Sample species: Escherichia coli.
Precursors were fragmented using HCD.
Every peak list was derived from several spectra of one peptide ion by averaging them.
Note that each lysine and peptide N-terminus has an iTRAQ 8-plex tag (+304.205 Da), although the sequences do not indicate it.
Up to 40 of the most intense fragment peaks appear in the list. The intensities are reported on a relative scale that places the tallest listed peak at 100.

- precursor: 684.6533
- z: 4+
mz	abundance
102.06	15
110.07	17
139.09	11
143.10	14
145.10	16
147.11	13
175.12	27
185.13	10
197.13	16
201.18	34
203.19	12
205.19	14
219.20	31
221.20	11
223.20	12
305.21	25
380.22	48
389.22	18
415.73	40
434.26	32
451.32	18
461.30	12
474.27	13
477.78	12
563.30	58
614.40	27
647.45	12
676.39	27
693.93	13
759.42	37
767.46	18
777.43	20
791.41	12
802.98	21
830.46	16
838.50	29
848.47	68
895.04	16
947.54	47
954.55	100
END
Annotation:
y8	954.55
b5	848.47
b2	563.30
b6	947.54
b4-H2O	759.42
b1	434.26
y12++	838.50
y5	614.40
b3	676.39
y1	175.12
intact tag	305.21
y11++	802.98
b4	777.43
y10++	767.46
b5-H2O	830.46
y13++	895.04
imm. E	102.06
y9++	693.93
y8++	477.78
int. LA	185.13
Candidate: EEITAVLAAFKPQDQVVLR
Conf.: 99%
Elemental formula: C110[13C]14H207N31[15N]2O35
Monoisotopic mass: 2734.5843 Da
Matched intensity: 62%
Cleavages seen: 13 of 18
Organism: Escherichia coli
Order not fixed by the main ion series: P12-D14, Q15-L18